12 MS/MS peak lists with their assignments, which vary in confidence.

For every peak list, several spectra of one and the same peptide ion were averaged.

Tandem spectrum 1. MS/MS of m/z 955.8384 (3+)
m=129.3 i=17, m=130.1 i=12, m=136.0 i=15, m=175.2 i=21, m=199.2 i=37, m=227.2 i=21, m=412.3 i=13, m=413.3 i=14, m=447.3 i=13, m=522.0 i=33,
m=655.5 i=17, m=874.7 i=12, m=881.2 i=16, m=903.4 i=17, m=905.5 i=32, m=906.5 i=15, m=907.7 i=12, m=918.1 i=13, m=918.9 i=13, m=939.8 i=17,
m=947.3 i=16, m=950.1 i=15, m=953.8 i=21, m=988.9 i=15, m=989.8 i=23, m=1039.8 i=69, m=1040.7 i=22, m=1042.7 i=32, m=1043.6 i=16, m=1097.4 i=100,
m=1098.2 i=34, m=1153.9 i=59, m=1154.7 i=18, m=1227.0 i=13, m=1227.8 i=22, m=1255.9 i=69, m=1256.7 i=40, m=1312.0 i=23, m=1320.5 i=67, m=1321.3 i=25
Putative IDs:
1. ILEGFIDTATGRPANPAVHGENAFLVR (almost certain, 99%)
Explained peaks: y1 = 175.2; a2 = 199.2; b2 = 227.2; b4 = 413.3; y9 2+ = 522.0; b6-H2O or y12 2+ = 655.5; y16 2+ = 874.7; y17 2+ or b18-H2O 2+ = 903.4; y8 = 905.5; y8 M+1 = 906.5; precursor-H2O 3+ = 950.1; y18 2+ = 953.8; y19 2+ = 988.9; y20 2+ = 1039.8; y9 = 1042.7; y9 M+1 = 1043.6; y21 2+ = 1097.4; y22 2+ = 1153.9; y23 2+ = 1227.0; y24 2+ = 1255.9; y25 2+ = 1320.5

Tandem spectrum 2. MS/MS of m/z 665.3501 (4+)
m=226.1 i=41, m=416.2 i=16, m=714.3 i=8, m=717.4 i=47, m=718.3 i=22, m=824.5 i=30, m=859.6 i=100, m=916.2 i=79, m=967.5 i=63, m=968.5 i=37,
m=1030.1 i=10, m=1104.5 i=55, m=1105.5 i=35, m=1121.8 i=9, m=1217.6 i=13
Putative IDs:
1. GFGGPQGLLIAEN[+0.9840]WIHHIATELQR (more likely than not, 70%)
2. GFGGPQGLLIAENWIHHIATELQ[+0.9840]R (less likely, 15%)
The fragments leave the site open.
Explained peaks for the first candidate: y3 = 416.2; b8 = 714.3; y6 = 717.4; y6 M+1 = 718.3; y13 2+ = 824.5; y14 2+ = 859.6; y15 2+ = 916.2; y8 = 967.5; y8 M+1 = 968.5; y9 = 1104.5; y9 M+1 = 1105.5; b21 2+ or y19 2+ = 1121.8; y10 = 1217.6

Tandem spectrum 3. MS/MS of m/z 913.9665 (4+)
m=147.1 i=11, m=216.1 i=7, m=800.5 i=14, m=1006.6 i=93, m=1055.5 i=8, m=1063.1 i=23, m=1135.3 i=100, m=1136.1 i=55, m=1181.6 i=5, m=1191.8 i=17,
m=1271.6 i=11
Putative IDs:
1. GVASQVVEGVEDTLGSIVEAIDQGVKDEDQLDLPK (about even, 60%)
Explained peaks: y1 = 147.1; y14 2+ = 800.5; y18 2+ = 1006.6; b11 = 1055.5; y19 2+ = 1063.1; y21 2+ = 1135.3; y22 2+ = 1191.8; b13 = 1271.6

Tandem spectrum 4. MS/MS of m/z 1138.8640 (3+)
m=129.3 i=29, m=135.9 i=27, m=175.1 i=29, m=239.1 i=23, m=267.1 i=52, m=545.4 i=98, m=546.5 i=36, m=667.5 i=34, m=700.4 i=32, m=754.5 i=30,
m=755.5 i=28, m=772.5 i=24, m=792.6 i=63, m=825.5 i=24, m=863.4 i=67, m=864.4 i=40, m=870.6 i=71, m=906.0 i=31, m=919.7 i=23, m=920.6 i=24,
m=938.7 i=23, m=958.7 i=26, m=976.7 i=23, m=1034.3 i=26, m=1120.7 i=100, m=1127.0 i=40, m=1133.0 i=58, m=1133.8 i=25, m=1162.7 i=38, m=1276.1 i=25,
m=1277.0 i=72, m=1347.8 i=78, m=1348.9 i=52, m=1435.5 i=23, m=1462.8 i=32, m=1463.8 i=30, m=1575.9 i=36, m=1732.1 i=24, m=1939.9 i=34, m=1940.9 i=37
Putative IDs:
1. HEDGN[+0.9840]FYPGTGAAHEVGVLDGQGFSVNIPWSR (about even, 50%)
2. HEDGNFYPGTGAAHEVGVLDGQ[+0.9840]GFSVNIPWSR (about even, 40%)
The fragments leave the site open.
Explained peaks for the first candidate: y1 = 175.1; a2 = 239.1; b2 = 267.1; y4 = 545.4; y4 M+1 = 546.5; y6-H2O = 754.5; y6 = 772.5; b18 2+ = 920.6; y8 = 958.7; b20 2+ = 1034.3; b22 2+ = 1127.0; precursor-H2O 3+ = 1133.0; y10 = 1162.7; y25 2+ = 1276.1; y12 = 1347.8; y12 M+1 = 1348.9; y13 = 1462.8; y13 M+1 = 1463.8; y14 = 1575.9; y16 = 1732.1

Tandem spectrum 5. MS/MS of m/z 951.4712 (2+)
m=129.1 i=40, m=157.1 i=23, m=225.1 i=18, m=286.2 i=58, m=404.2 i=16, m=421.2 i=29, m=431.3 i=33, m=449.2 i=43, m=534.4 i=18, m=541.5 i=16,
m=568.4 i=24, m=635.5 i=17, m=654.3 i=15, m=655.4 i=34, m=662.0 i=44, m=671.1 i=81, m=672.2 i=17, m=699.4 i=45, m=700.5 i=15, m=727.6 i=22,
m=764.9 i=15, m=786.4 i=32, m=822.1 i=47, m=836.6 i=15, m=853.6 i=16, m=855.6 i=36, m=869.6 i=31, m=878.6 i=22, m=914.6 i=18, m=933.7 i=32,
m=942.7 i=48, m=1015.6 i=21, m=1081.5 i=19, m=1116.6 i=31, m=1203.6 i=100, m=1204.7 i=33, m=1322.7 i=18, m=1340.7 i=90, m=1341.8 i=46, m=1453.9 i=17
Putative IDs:
1. GVEYIHSTTSTASHGNIK (almost certain, 99%)
Explained peaks: a2 = 129.1; b2 = 157.1; b3 = 286.2; a4 = 421.2; y4 = 431.3; b4 = 449.2; a5 = 534.4; y5 = 568.4; y6 = 655.4; y13 2+ = 671.1; b6 = 699.4; b6 M+1 = 700.5; y14 2+ = 727.6; b15 2+ = 764.9; b7 = 786.4; b16 2+ = 822.1; b17 2+ = 878.6; y9 = 914.6; precursor-H2O 2+ = 942.7; y10 = 1015.6; y11 = 1116.6; y12 = 1203.6; y12 M+1 = 1204.7; y13-H2O = 1322.7; y13 = 1340.7; y13 M+1 = 1341.8; y14 = 1453.9

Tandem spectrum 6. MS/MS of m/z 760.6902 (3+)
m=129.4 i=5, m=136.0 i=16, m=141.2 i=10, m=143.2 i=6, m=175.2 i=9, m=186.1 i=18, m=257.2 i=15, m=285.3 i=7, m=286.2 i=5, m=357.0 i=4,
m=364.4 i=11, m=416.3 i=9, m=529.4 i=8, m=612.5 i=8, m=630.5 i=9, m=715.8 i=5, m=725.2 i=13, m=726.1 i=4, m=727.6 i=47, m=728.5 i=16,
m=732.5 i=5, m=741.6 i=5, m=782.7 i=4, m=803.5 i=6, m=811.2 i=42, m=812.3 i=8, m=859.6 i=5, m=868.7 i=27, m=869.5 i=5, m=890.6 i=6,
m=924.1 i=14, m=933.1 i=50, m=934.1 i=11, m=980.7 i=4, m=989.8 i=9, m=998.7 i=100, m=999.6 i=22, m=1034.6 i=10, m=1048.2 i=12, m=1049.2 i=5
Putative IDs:
1. GGAVMEDGDREEGSYPTLLQR (almost certain, 99%)
Explained peaks: y1 = 175.2; b3 = 186.1; a4 = 257.2; y6 2+ = 364.4; y3 = 416.3; y4 = 529.4; y5-H2O = 612.5; y5 = 630.5; y12 2+ = 725.2; y6 = 727.6; y6 M+1 = 728.5; y13 2+ = 782.7; y14 2+ = 811.2; y15-H2O 2+ = 859.6; y15 2+ = 868.7; y7 = 890.6; b18-H2O 2+ or y16-H2O 2+ = 924.1; y16 2+ or b18 2+ = 933.1; b19-H2O 2+ = 980.7; b19 2+ or y17-H2O 2+ = 989.8; y17 2+ = 998.7; y9 = 1034.6; y18 2+ = 1048.2

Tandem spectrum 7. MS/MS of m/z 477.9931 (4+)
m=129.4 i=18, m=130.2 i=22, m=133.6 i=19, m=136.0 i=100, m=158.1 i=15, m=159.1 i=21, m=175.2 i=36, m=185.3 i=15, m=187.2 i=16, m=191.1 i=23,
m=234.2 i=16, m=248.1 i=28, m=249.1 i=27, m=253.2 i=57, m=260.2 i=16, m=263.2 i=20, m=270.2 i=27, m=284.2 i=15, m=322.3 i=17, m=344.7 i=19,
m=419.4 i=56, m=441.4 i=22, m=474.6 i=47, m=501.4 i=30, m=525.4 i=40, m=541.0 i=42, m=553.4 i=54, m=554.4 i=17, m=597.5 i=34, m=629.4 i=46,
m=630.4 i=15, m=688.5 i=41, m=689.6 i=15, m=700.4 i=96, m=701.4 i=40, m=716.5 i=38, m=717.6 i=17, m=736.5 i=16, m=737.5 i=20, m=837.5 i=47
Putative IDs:
1. IRPWYLDQHAQYYR (almost certain, 99%)
Explained peaks: imm Y = 136.0; imm W = 159.1; y1 = 175.2; b2 = 270.2; y6 2+ = 419.4; y3 = 501.4; y8 2+ = 541.0; b4 = 553.4; b4 M+1 = 554.4; y9 2+ = 597.5; y4 = 629.4; y4 M+1 = 630.4; y5 = 700.4; y5 M+1 = 701.4; b5 = 716.5; b5 M+1 = 717.6; y6 = 837.5

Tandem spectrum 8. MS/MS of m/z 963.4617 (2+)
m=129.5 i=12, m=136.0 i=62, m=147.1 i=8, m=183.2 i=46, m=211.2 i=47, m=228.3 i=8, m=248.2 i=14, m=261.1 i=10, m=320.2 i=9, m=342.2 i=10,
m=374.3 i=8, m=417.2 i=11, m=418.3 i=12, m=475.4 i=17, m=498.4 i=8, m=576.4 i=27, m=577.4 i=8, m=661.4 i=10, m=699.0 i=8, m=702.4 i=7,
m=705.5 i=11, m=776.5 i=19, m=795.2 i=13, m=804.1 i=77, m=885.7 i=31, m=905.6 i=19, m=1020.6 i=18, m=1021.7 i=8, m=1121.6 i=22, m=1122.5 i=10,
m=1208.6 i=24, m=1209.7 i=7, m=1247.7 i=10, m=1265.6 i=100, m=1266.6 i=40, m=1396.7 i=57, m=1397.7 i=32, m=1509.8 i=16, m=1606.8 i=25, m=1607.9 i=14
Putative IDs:
1. GVYPLMGSTDEAETGGLTK (almost certain, 99%)
Explained peaks: imm Y = 136.0; y1 = 147.1; y2 = 248.2; b3 = 320.2; b4 = 417.2; y4 = 418.3; y5 = 475.4; y6 = 576.4; y6 M+1 = 577.4; b6 = 661.4; y14 2+ = 699.0; y7 = 705.5; y8 = 776.5; y16-H2O 2+ = 795.2; y16 2+ = 804.1; y17 2+ = 885.7; y9 = 905.6; y10 = 1020.6; y11 = 1121.6; y11 M+1 = 1122.5; y12 = 1208.6; y12 M+1 = 1209.7; y13-H2O = 1247.7; y13 = 1265.6; y13 M+1 = 1266.6; y14 = 1396.7; y14 M+1 = 1397.7; y15 = 1509.8; y16 = 1606.8; y16 M+1 = 1607.9

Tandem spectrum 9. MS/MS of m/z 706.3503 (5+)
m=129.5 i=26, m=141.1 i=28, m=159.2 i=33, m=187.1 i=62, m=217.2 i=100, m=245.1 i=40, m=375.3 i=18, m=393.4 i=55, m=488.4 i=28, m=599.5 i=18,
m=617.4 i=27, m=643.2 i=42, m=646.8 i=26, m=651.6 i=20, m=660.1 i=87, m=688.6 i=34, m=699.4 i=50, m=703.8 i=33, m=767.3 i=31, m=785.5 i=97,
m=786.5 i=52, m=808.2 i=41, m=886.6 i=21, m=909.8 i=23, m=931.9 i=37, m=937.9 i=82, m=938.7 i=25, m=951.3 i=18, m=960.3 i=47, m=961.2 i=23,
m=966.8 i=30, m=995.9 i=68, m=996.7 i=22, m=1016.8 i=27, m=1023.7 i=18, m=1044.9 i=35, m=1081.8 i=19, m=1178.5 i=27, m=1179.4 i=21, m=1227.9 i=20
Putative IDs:
1. GELPFSSPC[+57.0215]VVGHEITGEVVDHGTHTPAEIISR (almost certain, 99%)
Explained peaks: a2 = 159.2; b2 = 187.1; y3 = 375.3; y7 2+ = 393.4; y4 = 488.4; y5-H2O = 599.5; y5 = 617.4; y12 2+ = 660.1; y6 = 688.6; y7 = 785.5; y7 M+1 = 786.5; y8 = 886.6; y17 2+ = 909.8; y26 3+ = 937.9; y18 2+ = 960.3; y27 3+ = 966.8; y28 3+ = 995.9; y19 2+ = 1016.8; y9 = 1023.7; y29 3+ = 1044.9; y22 2+ = 1178.5; y23 2+ = 1227.9

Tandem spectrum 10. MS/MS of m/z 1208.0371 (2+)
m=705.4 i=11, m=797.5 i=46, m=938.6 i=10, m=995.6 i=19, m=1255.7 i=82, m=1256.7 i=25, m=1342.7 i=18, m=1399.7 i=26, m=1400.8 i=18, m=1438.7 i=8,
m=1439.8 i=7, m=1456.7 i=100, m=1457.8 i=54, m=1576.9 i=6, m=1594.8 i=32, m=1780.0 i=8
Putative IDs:
1. IFDMESVHGGSPYGAGTFAGDGSR (highly likely, 90%)
Explained peaks: b6-H2O = 705.4; y17 2+ = 797.5; y10 = 938.6; y11 = 995.6; y13 = 1255.7; y13 M+1 = 1256.7; y14 = 1342.7; y15 = 1399.7; y15 M+1 = 1400.8; y16-H2O = 1438.7; y16 = 1456.7; y16 M+1 = 1457.8; y17-NH3 = 1576.9; y19 = 1780.0

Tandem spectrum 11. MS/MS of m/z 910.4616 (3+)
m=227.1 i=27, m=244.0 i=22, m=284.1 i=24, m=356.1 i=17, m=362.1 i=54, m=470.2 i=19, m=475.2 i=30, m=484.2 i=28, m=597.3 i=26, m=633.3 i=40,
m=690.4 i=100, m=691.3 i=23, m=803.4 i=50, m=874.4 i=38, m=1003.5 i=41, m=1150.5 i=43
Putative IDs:
1. GIELIASENFTSFAVM[+15.9949]EALGSALTNK (highly likely, 90%)
Explained peaks: y2-NH3 = 244.0; y3 = 362.1; y4 = 475.2; b6 = 597.3; y6 = 633.3; y7 = 690.4; y7 M+1 = 691.3; y8 = 803.4; y9 = 874.4; y10 = 1003.5; y11 = 1150.5

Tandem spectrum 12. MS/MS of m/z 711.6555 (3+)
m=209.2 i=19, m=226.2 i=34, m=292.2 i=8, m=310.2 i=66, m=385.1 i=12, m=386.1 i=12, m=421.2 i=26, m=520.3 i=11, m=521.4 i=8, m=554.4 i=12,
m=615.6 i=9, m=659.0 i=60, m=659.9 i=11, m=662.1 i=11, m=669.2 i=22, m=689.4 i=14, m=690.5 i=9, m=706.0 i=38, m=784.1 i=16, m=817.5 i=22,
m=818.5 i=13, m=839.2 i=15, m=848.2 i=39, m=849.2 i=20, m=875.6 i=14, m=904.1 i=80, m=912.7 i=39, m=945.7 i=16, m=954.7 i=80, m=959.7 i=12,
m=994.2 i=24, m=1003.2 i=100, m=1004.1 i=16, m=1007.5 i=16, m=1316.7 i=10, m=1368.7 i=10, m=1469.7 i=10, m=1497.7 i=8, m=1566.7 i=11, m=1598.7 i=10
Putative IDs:
1. KPTGGGFGDGRYEQEDEYK (almost certain, 99%)
Explained peaks: b2-NH3 = 209.2; b2 = 226.2; y2-H2O = 292.2; y2 = 310.2; y3-H2O = 421.2; y4 = 554.4; y10 2+ = 659.0; b13 2+ = 662.1; y18 3+ = 669.2; precursor-H2O 3+ = 706.0; b9 = 817.5; b16-H2O 2+ = 839.2; b16 2+ = 848.2; y15 2+ = 875.6; y16 2+ = 904.1; b17 2+ = 912.7; y17-H2O 2+ = 945.7; y17 2+ = 954.7; b18 2+ or y18-H2O 2+ = 994.2; y18 2+ = 1003.2; y10 = 1316.7

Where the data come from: Sample organism: Zea mays. The technique used to fragment the peptides was HCD. Fragment tolerance: 0.5 m/z.